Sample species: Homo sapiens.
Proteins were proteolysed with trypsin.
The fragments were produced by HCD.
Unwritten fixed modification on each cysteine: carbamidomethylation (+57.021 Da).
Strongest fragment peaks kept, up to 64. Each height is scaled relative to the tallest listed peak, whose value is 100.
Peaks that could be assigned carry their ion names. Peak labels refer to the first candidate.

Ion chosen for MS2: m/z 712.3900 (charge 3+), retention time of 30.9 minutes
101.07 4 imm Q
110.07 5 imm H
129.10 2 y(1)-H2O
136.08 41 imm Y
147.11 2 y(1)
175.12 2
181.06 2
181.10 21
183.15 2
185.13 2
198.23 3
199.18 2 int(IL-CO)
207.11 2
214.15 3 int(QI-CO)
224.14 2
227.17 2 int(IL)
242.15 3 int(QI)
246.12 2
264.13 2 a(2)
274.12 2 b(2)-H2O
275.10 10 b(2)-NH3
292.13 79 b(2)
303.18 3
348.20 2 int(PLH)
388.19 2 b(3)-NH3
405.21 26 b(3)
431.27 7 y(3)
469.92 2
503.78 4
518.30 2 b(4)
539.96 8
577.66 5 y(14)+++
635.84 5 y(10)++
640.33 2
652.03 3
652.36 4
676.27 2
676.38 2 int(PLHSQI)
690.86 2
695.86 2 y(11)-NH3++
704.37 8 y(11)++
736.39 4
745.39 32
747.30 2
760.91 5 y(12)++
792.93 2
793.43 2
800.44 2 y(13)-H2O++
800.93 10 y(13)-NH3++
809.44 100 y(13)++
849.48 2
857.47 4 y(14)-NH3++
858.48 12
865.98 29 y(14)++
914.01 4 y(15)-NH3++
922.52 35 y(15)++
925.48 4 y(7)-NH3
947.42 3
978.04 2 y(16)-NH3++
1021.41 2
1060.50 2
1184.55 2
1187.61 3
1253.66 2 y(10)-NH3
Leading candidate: YQILPLHSQIPREEQRK (0.99)
Formula: C95H155N29O27
Mass error: -7.7 ppm
Cleavages seen: 8 of 16
Protein: ATP-dependent RNA helicase A (DHX9, Q08211)
Taxon: Homo sapiens
Precursor neutral mass: 2134.148 Da
Order not shown by the fragments: Y1-Q2, S8-E14, Q15-R16